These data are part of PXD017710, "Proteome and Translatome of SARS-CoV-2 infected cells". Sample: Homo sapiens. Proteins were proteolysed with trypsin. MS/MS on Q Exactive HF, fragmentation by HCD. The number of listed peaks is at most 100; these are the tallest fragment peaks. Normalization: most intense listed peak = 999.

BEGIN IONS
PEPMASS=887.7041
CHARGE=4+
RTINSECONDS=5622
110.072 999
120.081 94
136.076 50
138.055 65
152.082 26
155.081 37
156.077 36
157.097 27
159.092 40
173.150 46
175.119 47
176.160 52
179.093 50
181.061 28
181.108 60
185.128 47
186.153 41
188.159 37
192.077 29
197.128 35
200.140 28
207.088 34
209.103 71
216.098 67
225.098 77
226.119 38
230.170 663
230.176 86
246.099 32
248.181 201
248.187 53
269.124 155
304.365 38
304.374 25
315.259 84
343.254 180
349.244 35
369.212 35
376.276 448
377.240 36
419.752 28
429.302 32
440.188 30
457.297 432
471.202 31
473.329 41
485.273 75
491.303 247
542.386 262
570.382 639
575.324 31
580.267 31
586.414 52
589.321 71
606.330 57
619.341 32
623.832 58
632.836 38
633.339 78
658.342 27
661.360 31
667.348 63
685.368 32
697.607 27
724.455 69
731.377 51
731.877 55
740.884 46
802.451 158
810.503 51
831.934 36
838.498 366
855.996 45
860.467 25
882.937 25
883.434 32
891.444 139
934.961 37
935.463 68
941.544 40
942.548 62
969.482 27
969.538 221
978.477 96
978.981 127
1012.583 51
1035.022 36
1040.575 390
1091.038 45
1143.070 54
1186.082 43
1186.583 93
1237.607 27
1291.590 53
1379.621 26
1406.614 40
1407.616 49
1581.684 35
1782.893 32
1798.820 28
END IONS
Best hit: (+229.16)-INIPGNMAHSSQLSSPGFC(+57.02)NTFRPVDDK(+229.16) (prob. 99%)
Chemical formula: C148[13C]8H245N41[15N]2O47S2; Theoretical neutral mass: 3546.7754 Da; Mass error: +3.4 ppm; Share of listed intensity explained: 76%; Neutral mass: 3546.787 Da; Stretches of unproven order: P4-G5, S11-Q12, P16-T21, F22-R23, P24-V25
Identified fragments: 376.28 [y(1)] | 491.30 [y(2)] | 606.33 [y(3)] | 802.45 [y(5)] | 369.21 [y(7)^3] | 891.44 [y(13)^2] | 934.96 [y(14)^2] | 978.48 [y(15)^2] | 1035.02 [y(16)^2] | 1186.08 [y(19)^2] | 343.25 [b(1)] | 457.30 [b(2)] | 570.38 [b(3)] | 724.46 [b(5)] | 838.50 [b(6)] | 969.54 [b(7)] | 1040.58 [b(8)] | 589.32 [b(9)^2] | 632.84 [b(10)^2] | 882.94 [y(13)-NH3^2] | 623.83 [b(10)-H2O^2] | 667.35 [b(11)-H2O^2] | 731.38 [b(12)-H2O^2] | 831.93 [b(14)-NH3^2] | 315.26 [a(1)] | 429.30 [a(2)] | 542.39 [a(3)] | 810.50 [a(6)] | 941.54 [a(7)] | 1012.58 [a(8)] | 155.08 [PG internal] | 181.11 [AH-CO internal] | 197.13 [PV internal] | 207.09 [HS-H2O internal] | 209.10 [AH internal] | 216.10 [SQ internal] | 225.10 [HS internal] | 269.12 [PGN internal] | 440.19 [HSSQ internal] | 471.20 [PGNMA internal] | 110.07 [imm(H)] | 120.08 [imm(F)] | 230.17 [tag ion] | 731.88 [b(12)-H2O^2 isotope] | 883.43 [y(13)-NH3^2 isotope] | 935.46 [y(14)^2 isotope] | 978.98 [y(15)^2 isotope] | 1186.58 [y(19)^2 isotope]